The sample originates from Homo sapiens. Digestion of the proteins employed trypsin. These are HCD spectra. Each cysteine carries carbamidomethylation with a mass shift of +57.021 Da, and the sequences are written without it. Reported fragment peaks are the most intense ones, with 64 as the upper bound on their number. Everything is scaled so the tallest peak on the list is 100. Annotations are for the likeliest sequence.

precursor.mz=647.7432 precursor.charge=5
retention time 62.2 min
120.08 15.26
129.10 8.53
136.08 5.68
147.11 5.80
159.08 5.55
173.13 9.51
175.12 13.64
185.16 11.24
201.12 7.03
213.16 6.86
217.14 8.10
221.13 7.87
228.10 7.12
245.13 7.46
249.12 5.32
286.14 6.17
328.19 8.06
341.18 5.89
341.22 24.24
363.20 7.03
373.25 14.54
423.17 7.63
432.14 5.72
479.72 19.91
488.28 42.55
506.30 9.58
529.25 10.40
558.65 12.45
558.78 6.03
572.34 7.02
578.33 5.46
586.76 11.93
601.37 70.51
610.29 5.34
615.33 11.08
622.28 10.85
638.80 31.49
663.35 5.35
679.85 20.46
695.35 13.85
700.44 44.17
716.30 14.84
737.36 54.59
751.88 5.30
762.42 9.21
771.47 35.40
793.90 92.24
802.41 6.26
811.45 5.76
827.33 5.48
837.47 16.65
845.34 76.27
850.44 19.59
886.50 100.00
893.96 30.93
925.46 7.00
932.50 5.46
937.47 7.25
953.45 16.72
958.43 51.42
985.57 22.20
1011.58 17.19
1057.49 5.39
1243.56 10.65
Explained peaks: 147.11 y1; 610.29 y11²⁺; 638.80 y12²⁺; 695.35 y13²⁺; 751.88 y14²⁺; 802.41 y15²⁺; 245.13 b2; 129.10 y1-H2O; 793.90 y15-NH3²⁺; 217.14 a2; 120.08 imm(F)
First choice: MLVTAVGVNSQTGIIFTLLGAGGEEEEKKDK, fairly confident
Modifications: none
Elemental formula: C141H236N36O48S
Calculated mass: 3233.6853 Da
Explained intensity: 17%
Bond coverage: 7 of 30
Species: Homo sapiens
Residues the ladder does not order: M1-L2, V3-F16, A21-D30